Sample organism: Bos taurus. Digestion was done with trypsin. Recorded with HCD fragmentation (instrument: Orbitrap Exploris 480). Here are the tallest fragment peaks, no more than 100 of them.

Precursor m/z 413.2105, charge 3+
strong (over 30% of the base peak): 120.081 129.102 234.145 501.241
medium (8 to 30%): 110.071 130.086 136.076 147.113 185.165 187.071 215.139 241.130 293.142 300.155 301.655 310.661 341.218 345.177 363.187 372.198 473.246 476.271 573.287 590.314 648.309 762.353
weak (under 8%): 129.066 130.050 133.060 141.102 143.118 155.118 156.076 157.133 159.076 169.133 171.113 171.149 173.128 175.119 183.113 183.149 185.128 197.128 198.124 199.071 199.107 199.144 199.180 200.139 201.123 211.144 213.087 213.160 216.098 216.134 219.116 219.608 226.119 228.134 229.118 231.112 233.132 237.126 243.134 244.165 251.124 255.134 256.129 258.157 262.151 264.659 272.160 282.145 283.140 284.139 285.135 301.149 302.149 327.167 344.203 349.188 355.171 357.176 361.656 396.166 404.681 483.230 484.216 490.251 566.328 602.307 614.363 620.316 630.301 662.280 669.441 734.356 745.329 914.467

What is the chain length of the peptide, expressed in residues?
10 residues long.

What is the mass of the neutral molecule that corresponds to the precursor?
Using (m/z − 1.00728) × 3, the mass is 1236.610 Da.

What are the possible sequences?
TRNEFNLESK - 99%

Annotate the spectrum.
mz,ion
120.081,imm(F)
501.241,b4
129.102,y1-H2O
234.145,y2
473.246,a4
345.177,y3-H2O
147.113,y1
372.198,b3
573.287,y5-NH3
130.086,y1-NH3
590.314,y5
476.271,y4
762.353,b6
363.187,y3
648.309,b5
215.139,internal LE-CO
241.130,b2-NH3
216.134,y2-H2O
258.157,b2
200.139,internal NL-CO
228.134,internal NL
251.124,b4^2
620.316,a5
357.176,internal NLE
243.134,internal LE
484.216,b4-NH3
483.230,b4-H2O
355.171,b3-NH3
344.203,a3
734.356,a6
630.301,b5-H2O
745.329,b6-NH3

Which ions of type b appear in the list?
b2, b3, b4, b5 and b6.

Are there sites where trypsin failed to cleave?
1 altogether: after R2.